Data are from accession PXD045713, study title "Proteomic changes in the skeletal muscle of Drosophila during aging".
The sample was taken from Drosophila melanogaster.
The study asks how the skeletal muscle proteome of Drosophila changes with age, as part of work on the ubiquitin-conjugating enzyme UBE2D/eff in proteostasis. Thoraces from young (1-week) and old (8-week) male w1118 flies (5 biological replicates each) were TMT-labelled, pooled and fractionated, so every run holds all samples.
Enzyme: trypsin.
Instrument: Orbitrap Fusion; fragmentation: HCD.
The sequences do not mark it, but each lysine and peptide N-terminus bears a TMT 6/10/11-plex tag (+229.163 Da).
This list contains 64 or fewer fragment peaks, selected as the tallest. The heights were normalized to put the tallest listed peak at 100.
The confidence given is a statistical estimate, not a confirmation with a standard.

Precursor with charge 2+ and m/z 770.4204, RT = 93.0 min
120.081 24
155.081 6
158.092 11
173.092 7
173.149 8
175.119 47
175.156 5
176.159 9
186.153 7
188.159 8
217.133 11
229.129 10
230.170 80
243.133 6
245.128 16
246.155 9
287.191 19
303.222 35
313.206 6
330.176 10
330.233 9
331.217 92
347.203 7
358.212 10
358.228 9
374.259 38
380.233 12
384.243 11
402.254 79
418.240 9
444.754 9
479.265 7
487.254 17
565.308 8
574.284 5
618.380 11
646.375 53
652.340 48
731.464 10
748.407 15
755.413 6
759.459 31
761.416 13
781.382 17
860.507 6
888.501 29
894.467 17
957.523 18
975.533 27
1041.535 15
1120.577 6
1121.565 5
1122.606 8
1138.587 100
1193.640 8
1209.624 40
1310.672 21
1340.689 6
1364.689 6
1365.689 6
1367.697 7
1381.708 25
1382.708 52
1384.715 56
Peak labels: y1 175.12, y2 246.16, y3 347.20, y4 418.24, y5 565.31, y6 652.34, y7 781.38, y8 894.47, y9 1041.54, y10 1138.59, y11 1209.62, b1 331.22, b2 402.25, b4 646.38, b5 759.46, b6 888.50, b7 975.53, b8 1122.61, b9 1193.64, y1-NH3 158.09, y2-NH3 229.13, y3-NH3 330.18, y10-H2O 1120.58, y10-NH3 1121.57, b2-H2O 384.24, b7-H2O 957.52, a1 303.22, a2 374.26, a4 618.38, a5 731.46, a6 860.51, parent-H2O++ 761.42, internal AT-H2O 155.08, internal AT 173.09, internal PF-CO 217.13, internal LE 243.13, internal PF 245.13, internal PFL 358.21, internal PFLE 487.25, internal PFLES 574.28, F immonium 120.08, cleaved tag 230.17
Putative peptide: TAPFLESFATAR
Estimated confidence: confident
Calculated monoisotopic mass: 1538.8296 Da | Precursor error: -2.2 ppm | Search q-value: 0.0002 | From protein: Multidrug resistance protein homolog 65 (Mdr65, Q00748) | Residues: 360-371 | Organism: Drosophila melanogaster | Residues the ladder does not order: none